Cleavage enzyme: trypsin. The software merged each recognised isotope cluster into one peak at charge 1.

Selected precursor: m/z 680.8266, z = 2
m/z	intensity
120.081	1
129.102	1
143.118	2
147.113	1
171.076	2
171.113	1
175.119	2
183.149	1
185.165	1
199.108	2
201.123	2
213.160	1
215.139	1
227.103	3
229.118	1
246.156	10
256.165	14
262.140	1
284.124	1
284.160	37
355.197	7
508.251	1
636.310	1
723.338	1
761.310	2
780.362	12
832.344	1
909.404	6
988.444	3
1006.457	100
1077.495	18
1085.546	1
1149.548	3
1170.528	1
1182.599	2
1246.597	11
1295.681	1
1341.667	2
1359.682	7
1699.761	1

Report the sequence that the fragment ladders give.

The precursor at m/z 680.8266, charge 2+, has a neutral mass of 1359.639 Da.

Reading the y ions from the C-terminus, with water plus a proton (19.018) as the start:
y1 175.119: +156.101 = R
y2 246.156: +71.037 = A
y4 508.251: +262.095 = a mass that would fit D + F, or M + M
y5 636.310: +128.059 = Q
y6 723.338: +87.028 = S
y7 780.362: +57.024 = G
y8 909.404: +129.042 = E
y9 1006.457: +97.053 = P
y10 1077.495: +71.038 = A
Gap from the last y ion to MH+: 283.15 = a mass that would fit P + W

b series (read from the N-terminus; start 1.007, a proton):
b 171.076: +170.069 = an unassigned stretch
b 284.160: +113.084 = L/I
b 355.197: +71.037 = A

Reading, N- to C-terminus: [gap 170.069]LAPEGSQ[gap 262.095]AR (unresolved stretches are given as masses). Read L as L or I.

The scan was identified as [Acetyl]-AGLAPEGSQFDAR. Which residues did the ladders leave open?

[Acetyl]-AG weighs 170.069, for the gap of 170.069.
FD weighs 262.095, for the gap of 262.095.
The whole peptide comes to 1359.642 Da, against 1359.639 measured.

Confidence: 99%
Annotated peaks:
1006.457	y9
284.160	b3
1077.495	y10
256.165	a3
780.362	y7
246.156	y2
355.197	b4
909.404	y8
227.103	internal-PE
988.444	y9-H2O
199.108	internal-PE-CO
143.118	internal-GL-CO
175.119	y1
171.076	b2
723.338	y6
284.124	internal-PEG
120.081	imm F
171.113	internal-GL
636.310	y5
508.251	y4